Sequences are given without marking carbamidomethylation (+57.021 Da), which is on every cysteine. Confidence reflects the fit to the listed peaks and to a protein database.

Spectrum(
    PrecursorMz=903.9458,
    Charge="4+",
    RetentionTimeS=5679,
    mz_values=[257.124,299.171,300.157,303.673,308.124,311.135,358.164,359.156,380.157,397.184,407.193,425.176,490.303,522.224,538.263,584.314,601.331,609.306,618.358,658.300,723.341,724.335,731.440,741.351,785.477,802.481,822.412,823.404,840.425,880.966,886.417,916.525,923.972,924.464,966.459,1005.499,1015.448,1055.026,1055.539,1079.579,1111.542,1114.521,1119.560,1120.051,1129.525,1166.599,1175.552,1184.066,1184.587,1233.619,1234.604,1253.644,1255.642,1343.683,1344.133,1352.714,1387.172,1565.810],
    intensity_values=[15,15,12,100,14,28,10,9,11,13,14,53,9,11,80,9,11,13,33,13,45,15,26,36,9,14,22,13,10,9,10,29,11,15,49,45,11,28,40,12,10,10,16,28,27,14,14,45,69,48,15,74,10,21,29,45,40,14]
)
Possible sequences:
  QQANLADVSGYVEEVYSGHNVVSSYNAIQQSKK | 99%
Modified residues: none
Mass error: +1.3 ppm
Explained intensity: 71%
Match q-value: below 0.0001
Measured neutral mass: 3611.754 Da
Order not shown by the fragments: A3-D7, G10-Y11, S17-H19, N20-V21, Q30-K33
Peak identities: 257.124 is b2 | 299.171 is internal ANL | 300.157 is internal LAD | 308.124 is internal SGY | 311.135 is b3-NH3 | 359.156 is internal DVSG | 407.193 is internal VSGY | 425.176 is b4-NH3 | 490.303 is y4 | 538.263 is b5-NH3 | 601.331 is y5-NH3 | 609.306 is b6-NH3 | 618.358 is y5 | 723.341 is b7-H2O | 724.335 is b7-NH3 | 731.440 is y6 | 741.351 is b7 | 802.481 is y7 | 822.412 is b8-H2O | 823.404 is b8-NH3 | 840.425 is b8 | 916.525 is y8 | 923.972 is y17²⁺ | 966.459 is b10-H2O | 1005.499 is y18²⁺ | 1015.448 is b19-H2O²⁺ | 1055.026 is y19²⁺ | 1079.579 is y9 | 1119.560 is y20²⁺ | 1129.525 is b11-H2O | 1166.599 is y10 | 1175.552 is y21-NH3²⁺ | 1184.066 is y21²⁺ | 1233.619 is y22²⁺ | 1253.644 is y11 | 1343.683 is y24²⁺ | 1352.714 is y12 | 1387.172 is y25²⁺ | 1565.810 is y14

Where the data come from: The sample was obtained from Streptococcus mutans serotype C. Conditions of this sample: material: cytoplasmic membrane; medium: Terleckyj defined medium; genotype: wild type. Digestion: trypsin. Acquisition was done on Q Exactive HF.